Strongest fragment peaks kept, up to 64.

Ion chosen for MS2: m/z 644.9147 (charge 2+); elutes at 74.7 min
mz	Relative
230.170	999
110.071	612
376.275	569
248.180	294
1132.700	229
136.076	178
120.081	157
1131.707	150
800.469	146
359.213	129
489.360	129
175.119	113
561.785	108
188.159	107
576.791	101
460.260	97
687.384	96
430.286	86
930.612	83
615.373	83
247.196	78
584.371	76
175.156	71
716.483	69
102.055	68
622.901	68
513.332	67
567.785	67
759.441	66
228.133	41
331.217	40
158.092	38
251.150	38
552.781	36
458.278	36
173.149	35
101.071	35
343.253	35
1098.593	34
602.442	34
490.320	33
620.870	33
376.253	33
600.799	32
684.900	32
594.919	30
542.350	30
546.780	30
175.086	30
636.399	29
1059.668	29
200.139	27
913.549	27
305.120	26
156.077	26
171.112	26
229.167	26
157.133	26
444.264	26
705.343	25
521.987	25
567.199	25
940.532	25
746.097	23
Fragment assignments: 376.28 (y1) | 489.36 (y2) | 602.44 (y3) | 716.48 (y4) | 930.61 (y6) | 359.21 (b1) | 460.26 (b2) | 687.38 (b4) | 800.47 (b5) | 913.55 (b6) | 331.22 (a1) | 636.40 (precursor-NH3++) | 102.06 (immonium E) | 230.17 (cleaved tag)
Ranking:
1. (tmt)-ETINLIK(tmt)	98%
Precursor mass error: -1.5 ppm
Share of listed intensity explained: 41%
Order taken from the database: none

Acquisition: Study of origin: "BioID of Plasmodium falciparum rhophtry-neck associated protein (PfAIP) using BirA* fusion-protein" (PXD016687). Sample from Plasmodium falciparum. Recorded for this sample: material: schizont-infected erythrocytes; genotype: PfAIP-2xFKBP-GFP with mCherry-FRB-BirA* ligase; extract: streptavidin enrichment of biotinylated proteins; method: TMT labelling, nanoLC-MS/MS Q Exactive Plus, positive DDA; mixed samples: rapalog-treated and untreated. Digest: trypsin.